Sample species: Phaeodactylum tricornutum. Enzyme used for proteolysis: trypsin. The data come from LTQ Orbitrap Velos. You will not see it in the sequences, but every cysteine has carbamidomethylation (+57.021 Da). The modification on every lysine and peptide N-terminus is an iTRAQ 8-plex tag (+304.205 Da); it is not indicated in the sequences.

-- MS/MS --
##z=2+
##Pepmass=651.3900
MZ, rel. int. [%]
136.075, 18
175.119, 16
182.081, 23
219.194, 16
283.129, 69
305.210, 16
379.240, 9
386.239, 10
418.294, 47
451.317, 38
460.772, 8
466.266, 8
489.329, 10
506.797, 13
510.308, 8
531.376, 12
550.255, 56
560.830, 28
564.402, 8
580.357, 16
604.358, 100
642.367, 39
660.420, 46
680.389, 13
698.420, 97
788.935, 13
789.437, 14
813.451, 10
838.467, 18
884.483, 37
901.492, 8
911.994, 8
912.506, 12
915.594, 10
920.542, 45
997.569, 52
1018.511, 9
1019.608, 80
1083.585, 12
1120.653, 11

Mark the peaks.
175.12,y1 +R
698.42,y6
813.45,y7 +D
884.48,y8 +A
418.29,b1 +L
489.33,b2 +A
604.36,b3 +D
901.49,b6 +PAE
305.21,cleaved tag

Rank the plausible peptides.
LADPAELLR
Est. probability: 0.98

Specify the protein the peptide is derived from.
cysteine--tRNA ligase (PHATRDRAFT_26346, B7FUX6), residues 540 to 548.

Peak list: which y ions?
y1, y6, y7 and y8.